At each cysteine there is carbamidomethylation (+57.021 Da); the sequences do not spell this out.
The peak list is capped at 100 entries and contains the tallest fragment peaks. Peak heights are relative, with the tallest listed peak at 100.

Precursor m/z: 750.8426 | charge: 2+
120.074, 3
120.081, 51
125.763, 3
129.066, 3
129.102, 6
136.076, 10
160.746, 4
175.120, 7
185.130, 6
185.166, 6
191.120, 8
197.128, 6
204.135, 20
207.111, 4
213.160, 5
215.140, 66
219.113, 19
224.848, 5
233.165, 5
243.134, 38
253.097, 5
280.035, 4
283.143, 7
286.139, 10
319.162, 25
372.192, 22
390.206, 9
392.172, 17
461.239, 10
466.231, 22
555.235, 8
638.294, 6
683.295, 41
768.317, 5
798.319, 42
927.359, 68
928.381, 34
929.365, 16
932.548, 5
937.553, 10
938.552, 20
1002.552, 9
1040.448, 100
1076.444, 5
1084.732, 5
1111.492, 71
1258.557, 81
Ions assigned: y1 +R (175.120), y3 +GC (392.172), y4 +Y (555.235), y5 +Q (683.295), y6 +D (798.319), y7 +E (927.359), y8 +L (1040.448), y9 +A (1111.492), y10 +F (1258.557), b2 +EI (243.134), b3 +F (390.206), b4 +A (461.239), b3-18 (372.192), a2 (215.140), internal AL (185.130), internal FA-28 (191.120), internal FA (219.113), immonium F (120.081), immonium Y (136.076)
Possible identities:
#1 EIFALEDQYGCR, 0.99
Molecular formula: C65H97N17O22S; Theoretical neutral mass: 1499.6715 Da; Precursor error: -0.6 ppm; Bonds covered: 9 of 11; Protein's organism: Trichoplusia ni

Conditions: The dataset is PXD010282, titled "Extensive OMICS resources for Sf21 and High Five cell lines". The study covers Spodoptera frugiperda and Trichoplusia ni. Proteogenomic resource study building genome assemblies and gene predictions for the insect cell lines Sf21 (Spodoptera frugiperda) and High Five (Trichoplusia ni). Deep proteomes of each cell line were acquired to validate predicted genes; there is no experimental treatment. The sample: strain: High Five; material: cells; extract: tryptic peptides, high pH reversed-phase prefractionated; method: MaxQuant Andromeda peak list, HCD FTMS. Digestion enzyme: trypsin. Where isotope peaks gave a fragment's charge, it was converted to its singly charged m/z.